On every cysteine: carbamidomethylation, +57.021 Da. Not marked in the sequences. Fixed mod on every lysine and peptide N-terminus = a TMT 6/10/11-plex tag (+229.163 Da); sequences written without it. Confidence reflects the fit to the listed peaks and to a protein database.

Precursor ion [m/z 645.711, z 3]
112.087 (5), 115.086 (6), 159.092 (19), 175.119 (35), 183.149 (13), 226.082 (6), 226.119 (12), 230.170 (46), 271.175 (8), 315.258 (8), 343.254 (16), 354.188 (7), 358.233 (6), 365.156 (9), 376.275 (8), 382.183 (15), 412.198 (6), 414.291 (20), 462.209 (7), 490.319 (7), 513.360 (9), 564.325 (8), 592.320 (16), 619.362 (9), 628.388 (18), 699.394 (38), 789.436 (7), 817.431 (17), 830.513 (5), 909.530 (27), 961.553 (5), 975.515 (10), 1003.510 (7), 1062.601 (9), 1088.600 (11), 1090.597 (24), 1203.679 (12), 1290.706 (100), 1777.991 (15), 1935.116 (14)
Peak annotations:
376.275,y1 +K
490.319,y2 +N
619.362,y3 +E
830.513,b3 +DKQ
961.553,b4 +M
1090.597,b5 +E
1203.679,b6 +L
1062.601,a5
1935.116,parent
230.170,cleaved tag
Best candidate: DKQMELLENK
Estimated confidence: fairly high
Alternative assignments: none close
Mods: only the fixed ones; Intensity explained: 22%; Cleavages seen: 7 of 9; Protein match: Protein HTATIP2 (HTATIP2, Q9BUP3); Protein positions: 219-228; Stretches of unproven order: D1-Q3

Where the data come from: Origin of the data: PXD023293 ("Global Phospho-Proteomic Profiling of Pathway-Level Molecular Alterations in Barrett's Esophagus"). Origin (species): Homo sapiens. Sample conditions: material: esophageal biopsy; multiplexed: Barrett's esophagus, paired adjacent normal and non-Barrett's control biopsies. Digestion protease: trypsin. These spectra were measured on Q Exactive HF-X. Fragment m/z values are singly charged equivalents where a charge could be assigned, and as recorded otherwise.